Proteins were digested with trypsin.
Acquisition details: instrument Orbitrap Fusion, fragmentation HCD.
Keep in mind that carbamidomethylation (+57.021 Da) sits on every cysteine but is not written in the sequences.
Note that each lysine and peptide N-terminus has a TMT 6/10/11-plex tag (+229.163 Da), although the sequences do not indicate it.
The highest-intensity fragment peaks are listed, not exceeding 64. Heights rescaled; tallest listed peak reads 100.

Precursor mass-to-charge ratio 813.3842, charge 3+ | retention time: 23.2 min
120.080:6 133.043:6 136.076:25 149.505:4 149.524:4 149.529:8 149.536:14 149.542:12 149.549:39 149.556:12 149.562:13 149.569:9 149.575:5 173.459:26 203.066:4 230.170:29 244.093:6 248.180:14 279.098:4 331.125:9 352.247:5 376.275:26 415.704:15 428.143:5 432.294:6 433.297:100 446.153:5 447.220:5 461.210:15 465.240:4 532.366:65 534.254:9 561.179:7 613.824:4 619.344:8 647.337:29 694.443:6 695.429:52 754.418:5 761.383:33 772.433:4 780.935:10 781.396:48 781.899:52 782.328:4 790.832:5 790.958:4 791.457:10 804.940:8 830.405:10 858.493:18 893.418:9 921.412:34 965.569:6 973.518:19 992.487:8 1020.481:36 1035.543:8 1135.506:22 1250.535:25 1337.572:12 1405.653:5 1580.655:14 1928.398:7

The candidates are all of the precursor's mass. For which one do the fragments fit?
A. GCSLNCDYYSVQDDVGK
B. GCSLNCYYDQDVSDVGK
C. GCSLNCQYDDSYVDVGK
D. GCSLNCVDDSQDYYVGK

Answer: D (GCSLNCVDDSQDYYVGK). b and y ions with a match: 8 for A, 8 for B, 8 for C and 16 for D.

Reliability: 0.99
Labelled peaks:
133.043 imm. C(cam)
136.076 imm. Y
203.066 internal DS
230.170 whole tag
244.093 internal QD
279.098 internal DY
331.125 internal DSQ
376.275 y1
433.297 y2
446.153 internal DDSQ
447.220 b2
532.366 y3
534.254 b3
619.344 a4
647.337 b4
695.429 y4
761.383 b5
858.493 y5
893.418 a6
921.412 b6
973.518 y6
992.487 a7
1020.481 b7
1135.506 b8
1250.535 b9
1337.572 b10
1580.655 b12